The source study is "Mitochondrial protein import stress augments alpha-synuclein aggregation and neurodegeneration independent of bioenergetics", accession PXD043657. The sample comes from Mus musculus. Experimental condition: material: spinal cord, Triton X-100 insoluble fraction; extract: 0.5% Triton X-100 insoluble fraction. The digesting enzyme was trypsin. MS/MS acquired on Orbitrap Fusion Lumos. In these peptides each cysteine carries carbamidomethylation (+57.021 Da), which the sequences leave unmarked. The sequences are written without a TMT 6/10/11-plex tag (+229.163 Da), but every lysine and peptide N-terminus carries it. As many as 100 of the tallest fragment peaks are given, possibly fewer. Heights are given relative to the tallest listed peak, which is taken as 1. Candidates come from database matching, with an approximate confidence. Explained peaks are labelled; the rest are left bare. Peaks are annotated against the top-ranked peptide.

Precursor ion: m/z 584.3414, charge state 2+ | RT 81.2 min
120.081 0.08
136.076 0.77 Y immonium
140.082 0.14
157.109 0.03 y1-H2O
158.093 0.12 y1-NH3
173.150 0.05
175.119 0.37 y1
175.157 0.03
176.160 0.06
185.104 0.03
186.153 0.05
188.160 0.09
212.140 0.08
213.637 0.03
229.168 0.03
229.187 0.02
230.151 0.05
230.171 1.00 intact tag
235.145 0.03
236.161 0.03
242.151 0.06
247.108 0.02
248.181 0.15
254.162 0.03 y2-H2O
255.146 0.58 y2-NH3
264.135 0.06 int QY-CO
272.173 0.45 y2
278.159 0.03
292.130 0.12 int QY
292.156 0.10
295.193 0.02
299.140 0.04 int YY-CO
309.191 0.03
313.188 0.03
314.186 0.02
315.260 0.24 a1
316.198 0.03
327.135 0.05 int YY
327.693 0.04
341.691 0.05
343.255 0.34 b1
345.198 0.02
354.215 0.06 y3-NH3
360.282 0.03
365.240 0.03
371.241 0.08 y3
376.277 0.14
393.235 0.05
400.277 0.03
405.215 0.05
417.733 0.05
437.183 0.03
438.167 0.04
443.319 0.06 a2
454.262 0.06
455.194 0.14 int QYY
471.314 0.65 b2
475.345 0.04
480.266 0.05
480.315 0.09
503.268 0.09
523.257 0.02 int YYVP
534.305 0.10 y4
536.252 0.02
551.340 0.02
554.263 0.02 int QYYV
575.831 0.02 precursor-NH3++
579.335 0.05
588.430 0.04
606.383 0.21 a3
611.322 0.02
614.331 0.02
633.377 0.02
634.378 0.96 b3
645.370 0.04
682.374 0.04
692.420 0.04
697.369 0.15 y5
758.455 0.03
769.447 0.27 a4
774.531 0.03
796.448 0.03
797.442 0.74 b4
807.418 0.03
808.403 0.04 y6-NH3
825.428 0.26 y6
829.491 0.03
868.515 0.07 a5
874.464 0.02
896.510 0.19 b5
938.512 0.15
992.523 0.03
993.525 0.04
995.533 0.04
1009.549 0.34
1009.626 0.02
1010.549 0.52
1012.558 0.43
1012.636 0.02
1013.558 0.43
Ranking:
1. LQYYVPR [0.99]
Monoisotopic mass: 1166.6651 Da
Precursor error: +2.7 ppm
Protein match: Ubiquitin carboxyl-terminal hydrolase 9X (Usp9x, P70398)
Protein's organism: Mus musculus